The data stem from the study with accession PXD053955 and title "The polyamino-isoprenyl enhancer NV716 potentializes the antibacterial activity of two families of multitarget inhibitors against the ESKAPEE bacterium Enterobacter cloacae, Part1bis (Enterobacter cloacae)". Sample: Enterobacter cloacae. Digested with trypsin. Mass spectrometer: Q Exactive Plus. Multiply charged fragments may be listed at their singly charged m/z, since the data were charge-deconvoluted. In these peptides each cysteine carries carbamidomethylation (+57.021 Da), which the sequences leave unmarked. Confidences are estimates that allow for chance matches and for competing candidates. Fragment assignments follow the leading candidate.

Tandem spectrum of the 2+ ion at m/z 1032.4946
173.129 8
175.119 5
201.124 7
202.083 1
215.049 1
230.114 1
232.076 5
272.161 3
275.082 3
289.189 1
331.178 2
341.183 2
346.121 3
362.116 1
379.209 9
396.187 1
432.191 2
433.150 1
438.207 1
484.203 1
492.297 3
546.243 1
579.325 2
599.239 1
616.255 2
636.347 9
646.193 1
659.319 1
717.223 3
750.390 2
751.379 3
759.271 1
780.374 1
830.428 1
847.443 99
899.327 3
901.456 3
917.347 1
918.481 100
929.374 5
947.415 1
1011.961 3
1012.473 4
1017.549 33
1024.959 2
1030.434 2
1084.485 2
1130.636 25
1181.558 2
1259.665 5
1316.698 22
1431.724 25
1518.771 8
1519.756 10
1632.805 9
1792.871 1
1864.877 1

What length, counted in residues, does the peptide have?
The peptide is 20 residues long.

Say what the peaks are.
m/z 173.13: a2
m/z 175.12: y1
m/z 201.12: b2
m/z 202.08: int. NS
m/z 232.08: int. AC
m/z 272.16: b3
m/z 275.08: int. CN
m/z 346.12: int. ACN
m/z 362.12: int. CNS
m/z 379.21: y3
m/z 432.19: b4
m/z 433.15: int. ACNS
m/z 492.30: y4
m/z 579.33: y5
m/z 636.35: y6
m/z 750.39: y7
m/z 847.44: y8
m/z 901.46: y9-NH3
m/z 918.48: y9
m/z 1017.55: y10
m/z 1130.64: y11
m/z 1259.67: y12
m/z 1316.70: y13
m/z 1431.72: y14
m/z 1632.81: y16

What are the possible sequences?
#1 TVACNSN[+0.9840]GELVAPNGSIGFR (prob. 99%)

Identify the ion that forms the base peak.
The peak at m/z 918.481 is assigned to y9, which represents the last 9 residues (APNGSIGFR), charge 1+.

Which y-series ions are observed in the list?
y1, y3, y4, y5, y6, y7, y8, y9, y10, y11, y12, y13, y14 and y16.

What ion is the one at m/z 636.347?
The peak at m/z 636.347 comes from y6, that is, the last 6 residues (GSIGFR), charge 1+.